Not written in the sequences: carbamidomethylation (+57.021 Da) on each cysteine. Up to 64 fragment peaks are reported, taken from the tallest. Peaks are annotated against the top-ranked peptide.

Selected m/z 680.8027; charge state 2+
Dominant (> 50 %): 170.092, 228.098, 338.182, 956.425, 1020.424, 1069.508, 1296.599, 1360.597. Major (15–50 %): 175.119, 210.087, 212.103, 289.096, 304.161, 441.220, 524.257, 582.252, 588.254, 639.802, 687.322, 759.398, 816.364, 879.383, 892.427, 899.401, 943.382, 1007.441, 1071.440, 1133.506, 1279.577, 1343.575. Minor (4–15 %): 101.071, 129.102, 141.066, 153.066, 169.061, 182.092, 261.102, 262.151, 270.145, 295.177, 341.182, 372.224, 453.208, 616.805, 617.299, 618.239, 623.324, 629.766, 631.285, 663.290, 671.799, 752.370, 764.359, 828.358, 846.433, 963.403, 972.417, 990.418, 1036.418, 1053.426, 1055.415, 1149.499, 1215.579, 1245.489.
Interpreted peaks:
| m/z | ion |
|---|---|
| 101.071 | imm(Q) |
| 129.102 | y1-H2O |
| 270.145 | b3 |
| 341.182 | b4 |
| 453.208 | y8++ |
| 671.799 | parent-H2O++ |
| 1020.424 | y9 |
| 1360.597 | parent |
Top candidate: (+26)-VGSADNASQDNEK
Reliability: very low, 30%
Alternatives: WM(ox)CGHNRLDR - very low, 5%

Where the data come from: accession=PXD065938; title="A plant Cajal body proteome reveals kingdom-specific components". The sample material stems from Nicotiana benthamiana. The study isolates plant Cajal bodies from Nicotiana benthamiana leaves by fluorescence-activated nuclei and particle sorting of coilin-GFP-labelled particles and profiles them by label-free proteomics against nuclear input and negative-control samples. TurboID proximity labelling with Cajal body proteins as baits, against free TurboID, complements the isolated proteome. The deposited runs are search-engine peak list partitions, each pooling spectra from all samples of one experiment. Digestion enzyme: trypsin. Charge deconvolution was applied to those fragments whose charge was readable.